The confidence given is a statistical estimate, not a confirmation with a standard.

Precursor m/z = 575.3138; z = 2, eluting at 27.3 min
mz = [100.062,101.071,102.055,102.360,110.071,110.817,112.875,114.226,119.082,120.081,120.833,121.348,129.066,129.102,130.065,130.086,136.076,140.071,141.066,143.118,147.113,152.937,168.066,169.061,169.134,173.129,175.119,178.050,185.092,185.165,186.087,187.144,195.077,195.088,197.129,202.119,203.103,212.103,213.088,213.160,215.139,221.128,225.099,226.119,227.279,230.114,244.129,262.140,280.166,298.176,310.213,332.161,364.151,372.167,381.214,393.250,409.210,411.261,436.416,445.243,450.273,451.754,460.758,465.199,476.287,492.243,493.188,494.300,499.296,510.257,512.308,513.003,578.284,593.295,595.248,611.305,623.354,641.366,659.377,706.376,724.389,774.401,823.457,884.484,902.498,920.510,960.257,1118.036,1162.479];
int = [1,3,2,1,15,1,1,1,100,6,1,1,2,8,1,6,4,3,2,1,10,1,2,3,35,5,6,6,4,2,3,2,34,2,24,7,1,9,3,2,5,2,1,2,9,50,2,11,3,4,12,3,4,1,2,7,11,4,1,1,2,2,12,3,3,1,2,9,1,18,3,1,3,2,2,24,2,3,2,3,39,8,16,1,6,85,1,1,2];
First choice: TQPVLTTFDK (0.99)
Modified residues: none | Elemental formula: C52H84N12O17 | Intensity explained: 61% | Precursor neutral mass: 1148.613 Da | Cleavage: one end was not made by the enzyme | Residues whose order the peaks leave open: T1-Q2
Peak assignments:
ion	m/z
imm. Q	101.071
imm. F	120.081
y1-H2O+	129.102
y1-NH3+	130.086
y1+	147.113
int PV-CO	169.134
int TT-H2O	185.092
int VL-CO	185.165
int LT-CO	187.144
int PV	197.129
a2+	202.119
int TT	203.103
b2-H2O+	212.103
b2-NH3+	213.088
int VL	213.160
int LT	215.139
int QP	226.119
b2+	230.114
y2-H2O+	244.129
y2+	262.140
int PVL	310.213
int TFD	364.151
y3+	409.210
int PVLT	411.261
y8-H2O++	451.754
y8++	460.758
int TTFD	465.199
y4-H2O+	492.243
y4+	510.257
int PVLTT	512.308
y5-H2O+	593.295
y5+	611.305
int PVLTTF	659.377
y6-H2O+	706.376
y6+	724.389
y7+	823.457
y8-H2O+	902.498
y8+	920.510

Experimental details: Cleaved with trypsin. Fragmentation used: HCD.